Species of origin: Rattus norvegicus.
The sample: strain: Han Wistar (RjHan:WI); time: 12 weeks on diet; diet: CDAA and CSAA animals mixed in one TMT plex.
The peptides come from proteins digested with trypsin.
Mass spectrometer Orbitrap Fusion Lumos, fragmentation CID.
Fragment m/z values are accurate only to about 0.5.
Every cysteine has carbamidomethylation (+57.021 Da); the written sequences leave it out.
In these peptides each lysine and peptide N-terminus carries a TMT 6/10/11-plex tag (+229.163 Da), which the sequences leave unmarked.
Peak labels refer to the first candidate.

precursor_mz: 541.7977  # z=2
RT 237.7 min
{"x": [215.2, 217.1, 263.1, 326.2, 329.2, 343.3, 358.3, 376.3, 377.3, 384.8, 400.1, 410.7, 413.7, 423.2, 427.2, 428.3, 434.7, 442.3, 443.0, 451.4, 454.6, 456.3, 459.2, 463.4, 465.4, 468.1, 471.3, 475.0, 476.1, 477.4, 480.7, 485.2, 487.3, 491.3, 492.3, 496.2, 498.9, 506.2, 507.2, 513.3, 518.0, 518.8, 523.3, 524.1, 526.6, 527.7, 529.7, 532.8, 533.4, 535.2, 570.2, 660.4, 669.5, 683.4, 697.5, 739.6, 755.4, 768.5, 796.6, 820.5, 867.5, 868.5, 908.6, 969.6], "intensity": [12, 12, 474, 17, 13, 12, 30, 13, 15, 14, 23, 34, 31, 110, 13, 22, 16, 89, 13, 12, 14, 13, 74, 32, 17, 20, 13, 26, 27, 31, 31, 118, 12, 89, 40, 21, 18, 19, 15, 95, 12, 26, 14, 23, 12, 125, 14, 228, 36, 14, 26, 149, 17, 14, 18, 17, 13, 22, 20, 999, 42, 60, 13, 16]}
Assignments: 820.5 b5 | 263.1 y2 | 532.8 precursor-H2O^2 | 660.4 b4 | 423.2 y3 | 513.3 b3 | 442.3 b2 | 570.2 y4
Best hit: LVAFCPF - 95%
Explained intensity: 60% | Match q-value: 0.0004 | Order not fixed by the main ion series: L1-V2, P6-F7